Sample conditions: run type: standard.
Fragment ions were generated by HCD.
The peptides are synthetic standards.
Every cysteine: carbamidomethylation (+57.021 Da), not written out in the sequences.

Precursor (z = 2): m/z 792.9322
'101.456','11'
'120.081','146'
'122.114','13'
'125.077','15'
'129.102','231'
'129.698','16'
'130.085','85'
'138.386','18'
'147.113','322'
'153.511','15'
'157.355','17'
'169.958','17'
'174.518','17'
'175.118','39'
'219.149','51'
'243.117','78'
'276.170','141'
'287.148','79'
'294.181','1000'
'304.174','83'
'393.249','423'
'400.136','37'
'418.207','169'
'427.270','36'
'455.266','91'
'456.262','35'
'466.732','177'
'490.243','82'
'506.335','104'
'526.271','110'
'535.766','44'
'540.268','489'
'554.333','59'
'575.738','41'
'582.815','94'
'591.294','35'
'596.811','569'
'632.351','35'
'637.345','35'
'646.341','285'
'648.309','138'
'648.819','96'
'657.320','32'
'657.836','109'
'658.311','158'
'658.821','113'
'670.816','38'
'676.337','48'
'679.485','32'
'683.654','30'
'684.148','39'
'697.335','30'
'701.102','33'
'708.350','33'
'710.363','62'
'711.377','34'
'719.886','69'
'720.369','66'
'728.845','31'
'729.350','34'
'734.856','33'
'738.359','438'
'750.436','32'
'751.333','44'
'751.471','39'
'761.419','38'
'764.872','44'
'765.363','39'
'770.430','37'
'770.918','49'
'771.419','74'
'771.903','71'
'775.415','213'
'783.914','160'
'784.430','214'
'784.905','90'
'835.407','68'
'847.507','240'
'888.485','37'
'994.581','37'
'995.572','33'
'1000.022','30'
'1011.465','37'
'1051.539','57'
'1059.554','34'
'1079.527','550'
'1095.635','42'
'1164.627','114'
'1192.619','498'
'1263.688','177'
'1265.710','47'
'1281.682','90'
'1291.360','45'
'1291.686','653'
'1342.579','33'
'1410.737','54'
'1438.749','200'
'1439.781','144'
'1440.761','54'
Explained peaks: {"294.181": "y2", "1291.686": "b11", "596.811": "b10 2+", "1079.527": "b9", "1192.619": "b10", "540.268": "b9 2+", "738.359": "b6", "393.249": "y3", "147.113": "y1", "646.341": "b11 2+", "847.507": "y7", "129.102": "y1-H2O", "784.430": "precursor-NH3 2+", "1438.749": "b12", "1263.688": "y11-H2O", "466.732": "b8 2+", "418.207": "b7 2+", "783.914": "precursor-H2O 2+", "120.081": "imm(F)", "276.170": "y2-H2O", "1164.627": "a10", "506.335": "y4", "455.266": "internal PPFI", "1281.682": "y11", "130.085": "y1-NH3", "304.174": "b2", "490.243": "b4", "287.148": "b2-NH3", "719.886": "b12 2+", "835.407": "b7", "710.363": "a6", "554.333": "internal PPFIV", "1051.539": "a9", "1095.635": "y9", "994.581": "y8", "637.345": "b11-H2O 2+", "632.351": "y11-H2O 2+", "591.294": "b5", "711.377": "b12-NH3 2+"}
Top candidate: FRGETFPPFIVFK
Confidence: 0.99
Precursor mass error: -0.1 ppm
Share of listed intensity explained: 73%
Bond coverage: 10 of 12